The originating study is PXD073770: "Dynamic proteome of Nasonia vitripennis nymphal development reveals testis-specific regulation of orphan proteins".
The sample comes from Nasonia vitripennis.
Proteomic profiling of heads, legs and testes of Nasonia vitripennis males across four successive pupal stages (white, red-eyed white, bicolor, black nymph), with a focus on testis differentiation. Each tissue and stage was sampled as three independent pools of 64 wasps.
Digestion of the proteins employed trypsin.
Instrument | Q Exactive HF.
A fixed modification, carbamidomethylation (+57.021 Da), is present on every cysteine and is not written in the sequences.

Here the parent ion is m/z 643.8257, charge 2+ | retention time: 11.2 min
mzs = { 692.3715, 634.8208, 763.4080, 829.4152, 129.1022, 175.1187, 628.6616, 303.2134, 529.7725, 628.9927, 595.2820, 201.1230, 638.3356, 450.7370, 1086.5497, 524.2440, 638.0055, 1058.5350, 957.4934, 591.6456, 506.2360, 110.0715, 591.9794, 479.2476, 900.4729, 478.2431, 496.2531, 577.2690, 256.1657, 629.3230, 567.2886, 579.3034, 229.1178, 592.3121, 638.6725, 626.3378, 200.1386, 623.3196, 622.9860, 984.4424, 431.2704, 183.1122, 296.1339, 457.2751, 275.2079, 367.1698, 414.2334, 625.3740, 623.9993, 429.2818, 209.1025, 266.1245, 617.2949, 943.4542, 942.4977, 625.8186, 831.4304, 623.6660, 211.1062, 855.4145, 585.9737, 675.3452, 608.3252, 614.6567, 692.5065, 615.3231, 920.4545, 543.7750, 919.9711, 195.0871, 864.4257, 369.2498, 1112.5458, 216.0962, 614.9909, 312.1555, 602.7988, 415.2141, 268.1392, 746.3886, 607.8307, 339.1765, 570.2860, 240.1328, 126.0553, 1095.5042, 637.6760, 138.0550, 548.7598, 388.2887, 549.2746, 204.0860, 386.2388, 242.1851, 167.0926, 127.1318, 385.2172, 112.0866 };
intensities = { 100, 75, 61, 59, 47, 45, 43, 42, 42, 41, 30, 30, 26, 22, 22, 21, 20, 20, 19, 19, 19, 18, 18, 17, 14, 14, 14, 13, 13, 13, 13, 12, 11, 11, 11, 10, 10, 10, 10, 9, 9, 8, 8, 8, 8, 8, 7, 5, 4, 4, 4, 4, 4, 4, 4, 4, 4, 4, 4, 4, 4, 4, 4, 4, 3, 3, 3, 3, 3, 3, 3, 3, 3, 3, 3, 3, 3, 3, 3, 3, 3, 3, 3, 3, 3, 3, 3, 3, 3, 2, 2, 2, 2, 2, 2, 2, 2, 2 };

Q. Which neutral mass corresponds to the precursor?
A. 1285.637 Da, found by subtracting 1.00728 from the m/z and multiplying the difference by 2.

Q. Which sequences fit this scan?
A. EVTGHAPYEKR
Probability: 0.99

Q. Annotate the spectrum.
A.
y5 692.37
precursor-H2O(2+) 634.82
y6 763.41
y1 175.12
y2 303.21
y9(2+) 529.77
b6 595.28
a2 201.12
y7(2+) 450.74
b5 524.24
y9 1058.54
y8 957.49
b5-H2O 506.24
imm. H 110.07
y8(2+) 479.25
y7 900.47
a5 496.25
b6-H2O 577.27
a6 567.29
y10(2+) 579.30
b2 229.12
b9 984.44
internal TGH 296.13
internal TGHA 367.17
internal HA 209.10
internal GHA 266.12
b2-H2O 211.11
y5-NH3 675.35
internal GH 195.09
b3-H2O 312.16
y6-NH3 746.39
b10-NH3 1095.50
internal GH-CO 167.09
imm. R-NH3 112.09

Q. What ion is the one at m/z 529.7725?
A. You are looking at y9(2+) at m/z 529.7725, which corresponds to the last 9 residues (TGHAPYEKR), charge 2+.

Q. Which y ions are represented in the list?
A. y1, y2, y5, y6, y7, y8, y9 and y10.

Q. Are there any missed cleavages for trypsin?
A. Missed cleavages: 1; C-terminal to K10.